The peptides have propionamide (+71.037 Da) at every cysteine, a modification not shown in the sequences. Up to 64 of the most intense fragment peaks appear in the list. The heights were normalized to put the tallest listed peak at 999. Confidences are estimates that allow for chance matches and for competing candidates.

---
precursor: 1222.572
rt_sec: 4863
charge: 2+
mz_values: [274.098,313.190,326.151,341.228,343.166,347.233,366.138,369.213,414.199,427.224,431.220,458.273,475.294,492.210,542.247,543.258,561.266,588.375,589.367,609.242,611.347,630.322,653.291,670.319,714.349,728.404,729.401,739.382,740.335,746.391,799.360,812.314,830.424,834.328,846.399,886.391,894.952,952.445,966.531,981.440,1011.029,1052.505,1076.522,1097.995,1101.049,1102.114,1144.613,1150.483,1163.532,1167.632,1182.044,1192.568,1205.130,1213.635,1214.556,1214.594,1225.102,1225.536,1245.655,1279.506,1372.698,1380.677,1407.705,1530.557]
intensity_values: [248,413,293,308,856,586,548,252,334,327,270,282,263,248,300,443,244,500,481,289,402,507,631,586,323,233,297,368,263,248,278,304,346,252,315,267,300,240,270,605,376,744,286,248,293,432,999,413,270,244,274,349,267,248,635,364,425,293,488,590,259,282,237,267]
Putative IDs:
1) DNLAQQSFN(deam)MEQANYTIQSLK (0.65)
2) DNLAQQSFNMEQ(deam)ANYTIQSLK (0.10)
3) DNLAQQSFNMEQANYTIQSLK via the M+1 peak (0.10)
Protein: Charged multivesicular body protein 5 (CHMP5, Q9NZZ3)
Location: 80-100
Organism: Homo sapiens
Measured neutral mass: 2443.129 Da
Annotated peaks, assuming the first: 347.233 -> y3+; 475.294 -> y4+; 588.375 -> y5+; 966.531 -> y8+; 343.166 -> b3+; 414.199 -> b4+; 542.247 -> b5+; 670.319 -> b6+; 1150.483 -> b10+; 1279.506 -> b11+; 1407.705 -> y12-H2O+; 653.291 -> b6-NH3+; 740.335 -> b7-NH3+; 886.391 -> b8-H2O+; 313.190 -> internal-LAQ

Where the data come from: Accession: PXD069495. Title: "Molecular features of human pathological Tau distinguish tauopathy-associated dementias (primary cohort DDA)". This sample is of Homo sapiens origin. Experimental condition: material: cerebral cortex; clinical group: Alzheimer disease; extract: sarkosyl-insoluble fraction. The proteins underwent trypsin digestion. Mass spectrometer used: timsTOF Pro.